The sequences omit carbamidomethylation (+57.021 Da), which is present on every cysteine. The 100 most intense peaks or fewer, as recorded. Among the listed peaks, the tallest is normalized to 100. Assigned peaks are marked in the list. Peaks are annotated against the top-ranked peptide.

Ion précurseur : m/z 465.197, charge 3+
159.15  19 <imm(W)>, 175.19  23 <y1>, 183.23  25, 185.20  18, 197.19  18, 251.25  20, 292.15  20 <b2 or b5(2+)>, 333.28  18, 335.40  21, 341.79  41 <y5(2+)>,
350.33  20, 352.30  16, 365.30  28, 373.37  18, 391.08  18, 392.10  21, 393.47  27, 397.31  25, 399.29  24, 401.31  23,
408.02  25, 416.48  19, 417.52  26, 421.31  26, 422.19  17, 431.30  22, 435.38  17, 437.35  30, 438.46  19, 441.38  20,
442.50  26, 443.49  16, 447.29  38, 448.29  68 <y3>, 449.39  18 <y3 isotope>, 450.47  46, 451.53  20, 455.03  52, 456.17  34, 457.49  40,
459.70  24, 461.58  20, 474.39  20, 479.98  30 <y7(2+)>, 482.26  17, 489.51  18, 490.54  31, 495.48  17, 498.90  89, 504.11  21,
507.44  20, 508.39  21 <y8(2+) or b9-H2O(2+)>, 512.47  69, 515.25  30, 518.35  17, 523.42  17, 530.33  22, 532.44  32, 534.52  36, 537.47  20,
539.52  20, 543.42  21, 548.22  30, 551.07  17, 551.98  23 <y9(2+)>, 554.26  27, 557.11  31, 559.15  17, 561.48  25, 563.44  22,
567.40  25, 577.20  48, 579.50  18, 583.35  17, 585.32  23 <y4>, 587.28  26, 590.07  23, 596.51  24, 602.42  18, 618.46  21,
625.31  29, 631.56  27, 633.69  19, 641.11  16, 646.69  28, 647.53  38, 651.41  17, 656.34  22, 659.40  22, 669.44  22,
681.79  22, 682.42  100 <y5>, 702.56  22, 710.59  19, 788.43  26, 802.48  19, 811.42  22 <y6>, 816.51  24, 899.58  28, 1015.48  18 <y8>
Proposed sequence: MCSGFEPHSWR - very strong
Calculated mass: 1392.5703 Da; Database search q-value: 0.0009; Order not shown by the fragments: M1-C2, S9-W10

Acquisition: The specimen is from Pogona vitticeps. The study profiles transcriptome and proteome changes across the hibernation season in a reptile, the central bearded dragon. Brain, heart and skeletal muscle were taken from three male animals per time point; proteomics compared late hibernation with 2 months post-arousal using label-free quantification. Tissue homogenized in RIPA buffer with protease inhibitors, trypsin digestion, nanoLC C18 60 min gradient, Orbitrap Fusion Lumos positive DDA, HCD with ion-trap MS2, label-free quantification, Mascot search. For digestion, trypsin was used. Measured on Orbitrap Fusion Lumos. Fragment tolerance: 0.5 m/z.